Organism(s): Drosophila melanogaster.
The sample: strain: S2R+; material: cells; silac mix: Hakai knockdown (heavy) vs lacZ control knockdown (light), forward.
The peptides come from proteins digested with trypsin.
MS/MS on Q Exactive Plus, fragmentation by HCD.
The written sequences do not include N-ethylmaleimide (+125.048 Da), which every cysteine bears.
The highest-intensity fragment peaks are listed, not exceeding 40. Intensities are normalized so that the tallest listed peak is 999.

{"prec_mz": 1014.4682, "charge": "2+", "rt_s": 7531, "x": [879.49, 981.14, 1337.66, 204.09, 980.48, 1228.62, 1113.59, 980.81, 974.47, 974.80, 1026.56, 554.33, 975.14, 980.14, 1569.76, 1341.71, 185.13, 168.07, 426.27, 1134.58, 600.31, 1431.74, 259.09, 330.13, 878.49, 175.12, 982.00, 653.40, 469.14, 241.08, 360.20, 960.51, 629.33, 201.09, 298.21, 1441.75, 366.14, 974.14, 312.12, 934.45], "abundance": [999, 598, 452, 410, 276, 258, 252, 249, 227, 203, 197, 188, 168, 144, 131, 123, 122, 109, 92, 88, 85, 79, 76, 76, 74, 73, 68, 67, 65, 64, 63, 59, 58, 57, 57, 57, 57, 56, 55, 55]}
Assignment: EAEECLDSFPEVQQLR[+10.0083] - 0.99
Modified residues: a heavy SILAC label on R16; Elemental formula: C80[13C]6H132N18[15N]4O32S; Monoisotopic mass: 2026.9181 Da; Bond coverage: 13 of 15; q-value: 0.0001; From protein: Large subunit GTPase 1 homolog (Ns3, Q9W590); Protein positions: 252-267; Measured neutral mass: 2026.922 Da
Peak assignments: {"y7": 879.49, "y10": 1228.62, "y9": 1113.59, "y8": 1026.56, "y4": 554.33, "y12": 1569.76, "y11": 1341.71, "y1": 185.13, "y3": 426.27, "int(EE)": 259.09, "b3": 330.13, "y5": 653.40, "int(EE-H2O)": 241.08, "b2": 201.09, "y2": 298.21, "b3-H2O": 312.12}